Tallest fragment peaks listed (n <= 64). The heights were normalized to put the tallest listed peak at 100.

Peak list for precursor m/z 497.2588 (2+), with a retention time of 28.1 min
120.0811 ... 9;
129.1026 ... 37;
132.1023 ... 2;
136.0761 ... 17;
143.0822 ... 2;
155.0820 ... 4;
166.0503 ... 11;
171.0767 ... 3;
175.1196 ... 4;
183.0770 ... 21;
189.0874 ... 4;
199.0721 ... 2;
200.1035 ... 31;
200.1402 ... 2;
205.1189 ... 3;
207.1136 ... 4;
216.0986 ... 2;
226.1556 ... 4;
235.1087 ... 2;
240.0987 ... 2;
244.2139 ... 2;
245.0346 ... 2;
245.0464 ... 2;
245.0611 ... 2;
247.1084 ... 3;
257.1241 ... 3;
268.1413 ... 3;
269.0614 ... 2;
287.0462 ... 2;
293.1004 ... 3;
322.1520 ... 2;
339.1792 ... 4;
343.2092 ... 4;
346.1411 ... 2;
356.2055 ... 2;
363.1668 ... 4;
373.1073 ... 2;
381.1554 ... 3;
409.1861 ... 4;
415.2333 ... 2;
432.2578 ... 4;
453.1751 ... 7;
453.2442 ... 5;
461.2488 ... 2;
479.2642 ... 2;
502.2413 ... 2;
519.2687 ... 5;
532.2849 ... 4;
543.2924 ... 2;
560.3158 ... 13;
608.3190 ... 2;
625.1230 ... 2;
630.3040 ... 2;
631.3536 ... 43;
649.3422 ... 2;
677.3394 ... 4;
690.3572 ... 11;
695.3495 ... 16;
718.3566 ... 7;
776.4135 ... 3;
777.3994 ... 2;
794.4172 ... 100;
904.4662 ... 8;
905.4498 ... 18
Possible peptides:
#1 AQYAQRASV (confidence 99%)
Formula: C42H68N14O14 | Calculated monoisotopic mass: 992.5039 Da | Precursor error: -0.9 ppm | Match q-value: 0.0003 | Protein: Exosome complex exonuclease RRP44 (DIS3, Q9Y2L1) | Location: 824-832 | Stretches of unproven order: A1-Q2, R6-A7, S8-V9
Marked peaks: y7 at 794.4172, y6 at 631.3536, b2 at 200.1035, b2-NH3 at 183.0770, y8-NH3 at 905.4498, Y immonium at 136.0761, y5 at 560.3158, y8-H2O at 904.4662, internal YAQR at 519.2687, y4 at 432.2578, b3 at 363.1668, internal YA-CO at 207.1136, y7-H2O at 776.4135, y2 at 205.1189, internal YA at 235.1087, y4-NH3 at 415.2333, b3-NH3 at 346.1411, y5-NH3 at 543.2924, internal AQR at 356.2055

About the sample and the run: This one is from Homo sapiens. Data were acquired on peptides that had not been treated with a protease. Source instrument: orbitrap.